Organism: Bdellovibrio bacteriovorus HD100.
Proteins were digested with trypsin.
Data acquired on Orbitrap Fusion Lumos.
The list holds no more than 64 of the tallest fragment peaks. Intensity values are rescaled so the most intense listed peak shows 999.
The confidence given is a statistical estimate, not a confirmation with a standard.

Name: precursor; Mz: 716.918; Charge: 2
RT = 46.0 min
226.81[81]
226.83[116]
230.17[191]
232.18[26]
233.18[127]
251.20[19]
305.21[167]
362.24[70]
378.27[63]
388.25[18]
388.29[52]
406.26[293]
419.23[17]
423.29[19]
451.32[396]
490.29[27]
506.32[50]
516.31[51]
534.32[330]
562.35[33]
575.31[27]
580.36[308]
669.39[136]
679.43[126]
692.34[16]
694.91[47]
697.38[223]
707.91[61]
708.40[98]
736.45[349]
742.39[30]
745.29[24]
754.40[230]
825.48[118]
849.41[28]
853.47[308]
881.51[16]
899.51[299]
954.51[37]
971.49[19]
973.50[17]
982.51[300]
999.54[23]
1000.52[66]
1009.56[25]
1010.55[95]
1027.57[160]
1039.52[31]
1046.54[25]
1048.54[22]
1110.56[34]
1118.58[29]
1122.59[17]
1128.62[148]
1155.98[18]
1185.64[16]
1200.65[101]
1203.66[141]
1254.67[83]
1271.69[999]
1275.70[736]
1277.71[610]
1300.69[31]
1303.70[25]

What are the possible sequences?
(+304.21)-TQYGVEK(+304.21) (secure, 99%)

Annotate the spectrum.
305.21 = whole tag, 378.27 = a(1), 406.26 = b(1), 451.32 = y(1), 506.32 = a(2), 516.31 = b(2)-H2O, 534.32 = b(2), 562.35 = y(2)-H2O, 580.36 = y(2), 669.39 = a(3), 679.43 = y(3), 697.38 = b(3), 707.91 = precursor-H2O++, 708.40 = precursor-NH3++, 736.45 = y(4), 754.40 = b(4), 825.48 = a(5), 853.47 = b(5), 881.51 = y(5)-H2O, 899.51 = y(5), 954.51 = a(6), 982.51 = b(6), 1009.56 = y(6)-H2O, 1010.55 = y(6)-NH3, 1027.57 = y(6)